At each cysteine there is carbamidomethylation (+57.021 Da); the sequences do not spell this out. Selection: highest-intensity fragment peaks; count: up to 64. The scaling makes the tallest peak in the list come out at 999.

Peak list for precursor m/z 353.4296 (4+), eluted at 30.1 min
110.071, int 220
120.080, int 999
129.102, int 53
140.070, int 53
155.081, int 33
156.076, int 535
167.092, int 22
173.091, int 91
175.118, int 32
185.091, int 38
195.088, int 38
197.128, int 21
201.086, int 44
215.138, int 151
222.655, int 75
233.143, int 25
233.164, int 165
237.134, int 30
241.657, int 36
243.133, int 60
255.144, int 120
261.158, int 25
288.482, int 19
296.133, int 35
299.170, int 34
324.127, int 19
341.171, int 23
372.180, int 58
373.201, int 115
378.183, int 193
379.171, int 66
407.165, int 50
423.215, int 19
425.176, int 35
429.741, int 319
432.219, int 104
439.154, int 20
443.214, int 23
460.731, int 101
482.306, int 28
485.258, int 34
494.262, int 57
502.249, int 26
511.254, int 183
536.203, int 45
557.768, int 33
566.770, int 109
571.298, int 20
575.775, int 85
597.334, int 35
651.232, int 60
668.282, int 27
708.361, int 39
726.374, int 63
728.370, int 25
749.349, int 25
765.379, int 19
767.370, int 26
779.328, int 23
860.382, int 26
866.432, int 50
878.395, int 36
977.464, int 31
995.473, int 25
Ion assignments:
Imm-H: 110.071
Imm-F: 120.080
y1: 156.076
GH-CO internal: 167.092
GH internal: 195.088
LE-CO internal: 215.138
y4-NH3++: 233.143
a2: 233.164
y2-H2O: 237.134
y4++: 241.657
LE internal: 243.133
y2: 255.144
b2: 261.158
y7+++: 288.482
TGH internal: 296.133
y5++: 299.170
GHE internal: 324.127
y9+++: 341.171
y7-H2O++: 423.215
ETGH internal: 425.176
y7++: 432.219
GHED internal: 439.154
y8++: 460.731
y4: 482.306
y9-H2O++: 502.249
y9++: 511.254
y10-H2O++: 566.770
y10++: 575.775
y5: 597.334
y6-H2O: 708.361
y6: 726.374
Proposed peptide: FLETGHEDKVVH
ID confidence: almost certain, 99%
PTMs: none; Elemental formula: C63H95N17O20; Calculated mass: 1409.6939 Da; Share of listed intensity explained: 65%; Backbone bonds with an ion: 9 of 11; Source protein: Starch-binding domain-containing protein 1 (STBD1, O95210); Protein's organism: Homo sapiens; Observed mass: 1409.689 Da; Stretches of unproven order: F1-L2, K9-V10

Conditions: This one is from Homo sapiens. The fragmentation method was HCD.